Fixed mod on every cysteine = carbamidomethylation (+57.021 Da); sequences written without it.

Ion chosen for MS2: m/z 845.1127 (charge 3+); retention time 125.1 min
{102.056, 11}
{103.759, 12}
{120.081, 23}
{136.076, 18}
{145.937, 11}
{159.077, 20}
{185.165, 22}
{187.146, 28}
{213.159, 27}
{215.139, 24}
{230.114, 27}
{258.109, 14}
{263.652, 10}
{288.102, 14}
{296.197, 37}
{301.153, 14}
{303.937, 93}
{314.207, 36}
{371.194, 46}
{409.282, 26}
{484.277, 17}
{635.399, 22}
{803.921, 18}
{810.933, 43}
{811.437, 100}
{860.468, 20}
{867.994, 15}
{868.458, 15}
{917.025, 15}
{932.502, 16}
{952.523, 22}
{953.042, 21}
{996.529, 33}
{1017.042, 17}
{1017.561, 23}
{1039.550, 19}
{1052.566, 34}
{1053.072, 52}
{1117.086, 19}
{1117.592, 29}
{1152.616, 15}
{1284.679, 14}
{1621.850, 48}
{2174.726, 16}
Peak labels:
635.399 → y5
803.921 → y14^2+
860.468 → y15^2+ +L
917.025 → y16^2+ +I
952.523 → y17^2+ +A
1017.042 → y18^2+ +E
1052.566 → y19^2+ +A
1117.086 → y20^2+ +E
1152.616 → y21^2+ +A
159.077 → b2 +SA
230.114 → b3 +A
301.153 → b4 +A
102.056 → E immonium
1053.072 → y19^2+ 13C
1117.592 → y20^2+ 13C
Interpretation: SAAAEAEAILQDAVSKLDDPLHLR (confidence 90%)
Mods: none | Monoisotopic mass: 2532.3184 Da | Precursor mass error: -0.8 ppm | Backbone bonds with an ion: 10 of 23 | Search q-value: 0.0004 | Source protein: Huntingtin-interacting protein 1-related protein (Hip1r, Q9JKY5) | Taxon: Mus musculus | Precursor neutral mass: 2532.316 Da | Order not fixed by the main ion series: S1-A2, Q11-D19, P20-R24

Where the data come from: Material from Mus musculus was analysed. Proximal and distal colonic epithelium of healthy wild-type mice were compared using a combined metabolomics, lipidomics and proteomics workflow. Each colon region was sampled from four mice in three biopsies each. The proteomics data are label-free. The sample: genotype: wild type; health: healthy. Digestion protease: trypsin. Fragment spectra were generated by HCD and measured on Q Exactive HF-X.